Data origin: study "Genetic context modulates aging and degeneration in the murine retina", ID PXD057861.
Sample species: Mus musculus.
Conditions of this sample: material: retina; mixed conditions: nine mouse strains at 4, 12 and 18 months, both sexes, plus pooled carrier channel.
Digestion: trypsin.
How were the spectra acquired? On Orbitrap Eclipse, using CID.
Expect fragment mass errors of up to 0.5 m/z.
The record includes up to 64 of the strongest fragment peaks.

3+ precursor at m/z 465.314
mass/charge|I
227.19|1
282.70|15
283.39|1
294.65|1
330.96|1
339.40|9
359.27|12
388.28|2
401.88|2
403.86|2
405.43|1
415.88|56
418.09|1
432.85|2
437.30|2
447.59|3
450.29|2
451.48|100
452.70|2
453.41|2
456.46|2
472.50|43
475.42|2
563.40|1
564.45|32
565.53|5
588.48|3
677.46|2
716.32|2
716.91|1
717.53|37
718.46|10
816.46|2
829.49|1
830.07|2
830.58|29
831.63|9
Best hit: (+304.21)-IGIEIIK(+304.21) - 75%; (+304.21)-LLGELLK(+304.21) - 5%; (+304.21)-IIGELLK(+304.21) - 5%
Measured neutral mass: 1392.920 Da
Ion assignments for the first candidate: y1 451.48, y2 564.45, y2(2+) 282.70, y3(2+) 339.40, b3 588.48, b4 717.53, b4(2+) 359.27, b5 830.58, b5(2+) 415.88, b6(2+) 472.50, y2+i 565.53, b4+i 718.46, b5+i 831.63